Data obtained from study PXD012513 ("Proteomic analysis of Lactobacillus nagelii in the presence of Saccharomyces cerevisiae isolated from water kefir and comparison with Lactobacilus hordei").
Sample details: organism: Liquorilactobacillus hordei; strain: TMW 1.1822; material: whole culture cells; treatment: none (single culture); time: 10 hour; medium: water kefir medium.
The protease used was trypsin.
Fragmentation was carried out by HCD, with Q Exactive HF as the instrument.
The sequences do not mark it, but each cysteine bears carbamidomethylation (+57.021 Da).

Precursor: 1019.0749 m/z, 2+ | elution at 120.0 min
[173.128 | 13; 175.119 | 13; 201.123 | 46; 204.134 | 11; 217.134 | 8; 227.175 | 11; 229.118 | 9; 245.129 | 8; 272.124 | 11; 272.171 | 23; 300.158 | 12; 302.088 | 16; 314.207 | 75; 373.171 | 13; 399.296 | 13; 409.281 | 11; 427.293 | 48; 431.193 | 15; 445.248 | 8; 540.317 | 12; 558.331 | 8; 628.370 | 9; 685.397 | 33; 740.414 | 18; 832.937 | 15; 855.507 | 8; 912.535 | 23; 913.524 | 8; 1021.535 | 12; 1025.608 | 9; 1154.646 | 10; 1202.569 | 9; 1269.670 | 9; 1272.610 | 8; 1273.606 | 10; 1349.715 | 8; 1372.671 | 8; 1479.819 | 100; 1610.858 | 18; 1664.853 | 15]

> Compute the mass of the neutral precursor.
2036.135 Da, where the mass equals 2 times (m/z − 1.00728).

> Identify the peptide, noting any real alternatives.
TVLLMPLDELGGIGPGSLVR
Est. probability: 99%
Alternatives: none close

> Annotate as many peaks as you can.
[(175.119, "y1"), (628.370, "y6"), (685.397, "y7"), (855.507, "y9"), (912.535, "y10"), (1025.608, "y11"), (1154.646, "y12"), (1269.670, "y13"), (1479.819, "y15"), (740.414, "y15^2"), (1610.858, "y16"), (201.123, "b2"), (314.207, "b3"), (427.293, "b4"), (558.331, "b5"), (409.281, "b4-18"), (540.317, "b5-18"), (173.128, "a2"), (399.296, "a4"), (227.175, "internal LL"), (229.118, "internal LD"), (300.158, "internal ELG")]

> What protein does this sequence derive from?
Flagellum-specific ATP synthase (fliI, A0A0A7RHL4, Liquorilactobacillus hordei), residues 69 to 88.

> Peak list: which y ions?
y1, y6, y7, y9, y10, y11, y12, y13, y15 and y16.

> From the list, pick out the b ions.
b2, b3, b4 and b5.

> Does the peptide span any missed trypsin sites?
None were missed.